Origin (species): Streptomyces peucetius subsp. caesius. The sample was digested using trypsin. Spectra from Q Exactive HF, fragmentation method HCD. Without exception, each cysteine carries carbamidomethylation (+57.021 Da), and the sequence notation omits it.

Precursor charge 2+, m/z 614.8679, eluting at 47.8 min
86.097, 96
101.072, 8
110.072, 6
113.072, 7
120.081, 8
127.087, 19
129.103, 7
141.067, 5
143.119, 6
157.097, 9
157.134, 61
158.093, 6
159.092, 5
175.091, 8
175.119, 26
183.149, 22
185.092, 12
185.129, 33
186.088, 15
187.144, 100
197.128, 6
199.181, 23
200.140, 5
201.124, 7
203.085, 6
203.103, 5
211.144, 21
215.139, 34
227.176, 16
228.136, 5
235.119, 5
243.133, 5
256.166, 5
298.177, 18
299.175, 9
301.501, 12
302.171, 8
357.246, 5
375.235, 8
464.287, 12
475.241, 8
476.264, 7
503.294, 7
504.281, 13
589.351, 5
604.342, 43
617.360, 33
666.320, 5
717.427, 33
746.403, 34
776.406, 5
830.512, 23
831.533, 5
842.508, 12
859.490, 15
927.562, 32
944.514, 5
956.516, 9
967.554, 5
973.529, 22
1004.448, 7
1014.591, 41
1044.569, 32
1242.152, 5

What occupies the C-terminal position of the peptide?
R, arginine.

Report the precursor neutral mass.
Evaluating 2 × (m/z − 1.00728) gives 1227.721 Da.

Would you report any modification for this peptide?
No modifications to list.

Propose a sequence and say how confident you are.
TISPLITTLNR (near certain, 99%)

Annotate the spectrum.
187.144  a2
86.097  immonium L/I
604.342  y5
1014.591  y9
215.139  b2
717.427  y6
927.562  y8
175.119  y1
199.181  int(LI-CO)
830.512  y7
183.149  int(PL-CO)
211.144  int(PL)
298.177  int(ISP)
227.176  int(LI)
464.287  y8++
185.092  int(SP)
157.097  int(SP-CO)
302.171  b3
201.124  int(IS)
503.294  y4
158.093  y1-NH3
197.128  b2-H2O
228.136  int(LN)
200.140  int(LN-CO)
203.103  int(TT)